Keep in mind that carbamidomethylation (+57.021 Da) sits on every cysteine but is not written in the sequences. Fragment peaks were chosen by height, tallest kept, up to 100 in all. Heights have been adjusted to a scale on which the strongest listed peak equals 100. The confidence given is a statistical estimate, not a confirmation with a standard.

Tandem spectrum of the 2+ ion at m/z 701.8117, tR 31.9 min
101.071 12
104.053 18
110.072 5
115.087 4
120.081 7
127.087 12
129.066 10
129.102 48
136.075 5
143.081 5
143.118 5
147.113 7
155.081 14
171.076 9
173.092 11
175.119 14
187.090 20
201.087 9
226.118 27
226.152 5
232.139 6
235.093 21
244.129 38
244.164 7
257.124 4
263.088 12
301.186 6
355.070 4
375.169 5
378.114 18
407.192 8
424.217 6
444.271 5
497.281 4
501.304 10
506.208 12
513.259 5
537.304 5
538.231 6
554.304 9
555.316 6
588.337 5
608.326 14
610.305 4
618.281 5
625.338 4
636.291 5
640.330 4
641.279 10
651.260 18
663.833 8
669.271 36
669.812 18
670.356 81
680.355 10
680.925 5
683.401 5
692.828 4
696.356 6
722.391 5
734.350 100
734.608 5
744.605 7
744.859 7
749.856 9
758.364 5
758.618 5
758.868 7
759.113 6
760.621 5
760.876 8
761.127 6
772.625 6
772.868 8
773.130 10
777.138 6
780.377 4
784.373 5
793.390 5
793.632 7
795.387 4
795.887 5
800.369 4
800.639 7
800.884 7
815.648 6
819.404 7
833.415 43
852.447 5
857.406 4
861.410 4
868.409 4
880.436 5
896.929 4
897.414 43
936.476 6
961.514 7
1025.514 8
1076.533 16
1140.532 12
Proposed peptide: MMDKYPEM[+15.9949]VSR
Confidence: near certain
Next best: -
PTMs: oxidation on M8; Monoisotopic mass: 1401.6091 Da; Error: -0.2 ppm; Matched intensity: 39%; Protein match: Mast cell carboxypeptidase A (CPA3, P15088); Measured neutral mass: 1401.609 Da; Order taken from the database: P6-S10
Fragment matches: y1 175.119; y6 734.350; y7 897.414; y8 1025.514; y8(2+) 513.259; y9 1140.532; y10(2+) 636.291; b2 263.088; b3 378.114; b4 506.208; b5 669.271; y7-CH4SO 833.415; y8-CH4SO 961.514; y9-CH4SO 1076.533; b5-H2O 651.260; a2 235.093; a5 641.279; parent-CH4SO(2+) 669.812; int MDK 375.169; int DKY 407.192; int MDKY 538.231; imm. M 104.053; imm. Y 136.075

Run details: The analysed material came from Homo sapiens. Digestion enzyme: trypsin. Note that the data were acquired on Q Exactive with HCD fragmentation.